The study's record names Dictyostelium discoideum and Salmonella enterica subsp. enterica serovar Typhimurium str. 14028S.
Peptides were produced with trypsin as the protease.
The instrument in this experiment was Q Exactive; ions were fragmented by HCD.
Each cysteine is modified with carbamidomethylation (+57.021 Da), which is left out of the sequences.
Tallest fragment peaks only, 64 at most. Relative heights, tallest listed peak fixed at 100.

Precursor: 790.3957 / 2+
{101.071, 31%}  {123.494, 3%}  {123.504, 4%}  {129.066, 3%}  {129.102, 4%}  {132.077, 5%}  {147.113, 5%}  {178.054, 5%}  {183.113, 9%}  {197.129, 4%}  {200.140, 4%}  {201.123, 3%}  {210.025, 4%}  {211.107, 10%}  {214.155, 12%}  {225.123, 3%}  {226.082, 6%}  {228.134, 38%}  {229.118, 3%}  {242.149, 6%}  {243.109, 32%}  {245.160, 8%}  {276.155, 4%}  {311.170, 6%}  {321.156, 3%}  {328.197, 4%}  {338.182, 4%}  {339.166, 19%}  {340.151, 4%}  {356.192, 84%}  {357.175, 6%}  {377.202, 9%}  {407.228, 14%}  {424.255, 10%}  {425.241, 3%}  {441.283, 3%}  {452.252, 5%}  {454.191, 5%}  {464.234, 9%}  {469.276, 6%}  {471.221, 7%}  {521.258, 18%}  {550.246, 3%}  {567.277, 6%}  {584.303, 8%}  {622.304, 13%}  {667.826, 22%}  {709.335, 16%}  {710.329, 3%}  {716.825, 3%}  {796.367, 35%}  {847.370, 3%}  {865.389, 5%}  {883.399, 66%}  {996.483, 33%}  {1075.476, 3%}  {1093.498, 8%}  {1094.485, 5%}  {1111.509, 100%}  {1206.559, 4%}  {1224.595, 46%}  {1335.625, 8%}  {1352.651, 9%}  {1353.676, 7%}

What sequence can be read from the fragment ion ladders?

Precursor m/z 790.3957 at 2+ works out to 1578.777 Da neutral mass.

Take water plus a proton (19.018) as the start and read the y series from the C-terminus:
y1 147.113: +128.095 = K
y2 276.155: +129.042 = E
y3 377.202: +101.047 = T
y4 464.234: +87.032 = S
y5 521.258: +57.024 = G
y6 622.304: +101.046 = T
y7 709.335: +87.031 = S
y8 796.367: +87.032 = S
y9 883.399: +87.032 = S
y10 996.483: +113.084 = L/I
y11 1111.509: +115.026 = D
y12 1224.595: +113.086 = L/I
y13 1352.651: +128.056 = Q
From the last y ion up to MH+: 227.13 = a mass that would fit A + R, or L/I + N, or Q + V

b series, reading in from the N-terminus, initial value a proton (1.007):
b2 228.134: +227.127 = a mass that would fit A + R, or L/I + N, or Q + V
b3 356.192: +128.058 = Q
b4 469.276: +113.084 = L/I
b5 584.303: +115.027 = D

These singly charged ions give only part of the sequence: [227.127]QLDLSSSTGSTEK. Each L may be isoleucine.

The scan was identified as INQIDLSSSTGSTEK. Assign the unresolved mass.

227.127 = IN (calculated 227.127)
Total: 1578.774 Da calculated, 1578.777 Da from the precursor.

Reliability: almost certain, 99%
Assignments:
* 101.071 = Q immonium
* 129.102 = y1-H2O
* 147.113 = y1
* 183.113 = LS-H2O internal
* 200.140 = a2
* 201.123 = LS internal
* 211.107 = b2-NH3
* 214.155 = QI-CO internal
* 228.134 = b2
* 229.118 = ID internal
* 242.149 = QI internal
* 243.109 = NQ internal
* 276.155 = y2
* 328.197 = a3
* 338.182 = b3-H2O
* 339.166 = b3-NH3
* 356.192 = b3
* 357.175 = QID internal
* 377.202 = y3
* 441.283 = a4
* 452.252 = b4-NH3
* 464.234 = y4
* 469.276 = b4
* 471.221 = NQID internal
* 521.258 = y5
* 567.277 = b5-NH3
* 584.303 = b5
* 622.304 = y6
* 667.826 = y13-H2O++
* 709.335 = y7
* 796.367 = y8
* 865.389 = y9-H2O
* 883.399 = y9
* 996.483 = y10
* 1093.498 = y11-H2O
* 1094.485 = y11-NH3
* 1111.509 = y11
* 1224.595 = y12
* 1335.625 = y13-NH3
* 1352.651 = y13